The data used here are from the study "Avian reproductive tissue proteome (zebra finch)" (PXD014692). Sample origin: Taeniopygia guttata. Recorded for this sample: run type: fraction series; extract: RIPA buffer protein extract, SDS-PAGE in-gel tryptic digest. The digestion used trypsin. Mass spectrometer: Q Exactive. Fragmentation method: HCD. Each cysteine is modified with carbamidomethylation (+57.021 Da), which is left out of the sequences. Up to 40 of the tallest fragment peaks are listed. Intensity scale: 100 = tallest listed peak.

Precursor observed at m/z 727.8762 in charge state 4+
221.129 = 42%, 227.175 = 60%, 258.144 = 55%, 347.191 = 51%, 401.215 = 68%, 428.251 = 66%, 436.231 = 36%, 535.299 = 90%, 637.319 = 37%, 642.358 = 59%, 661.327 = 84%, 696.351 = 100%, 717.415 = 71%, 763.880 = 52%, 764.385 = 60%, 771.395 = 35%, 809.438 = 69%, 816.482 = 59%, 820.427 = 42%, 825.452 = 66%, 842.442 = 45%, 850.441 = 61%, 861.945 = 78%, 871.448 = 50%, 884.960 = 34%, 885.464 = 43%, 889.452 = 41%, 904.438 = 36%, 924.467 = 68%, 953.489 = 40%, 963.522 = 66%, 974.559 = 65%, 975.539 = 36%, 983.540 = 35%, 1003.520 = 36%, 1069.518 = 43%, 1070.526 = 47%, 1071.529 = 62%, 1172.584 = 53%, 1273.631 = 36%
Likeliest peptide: LGKEYSPEVHSAVDKFM[Oxidation]SAVASVLAEK
Match confidence: probable
Modified residues: oxidation on M17
Error: +2.4 ppm
Share of listed intensity explained: 29%
Bond coverage: 8 of 26
Protein: Hemoglobin alpha, subunit D (HBAD, B5FXM1)
Position in protein: 113-139
Taxon: Taeniopygia guttata
Observed mass: 2907.476 Da
Peak assignments: [(258.144, "y2-H2O+"), (347.191, "y3+"), (428.251, "b4+"), (661.327, "b6-NH3+"), (717.415, "y7+"), (816.482, "y8+"), (884.960, "y17++"), (885.464, "y17++ iso1"), (904.438, "b8+"), (953.489, "y18++"), (974.559, "y10+"), (1003.520, "b9+")]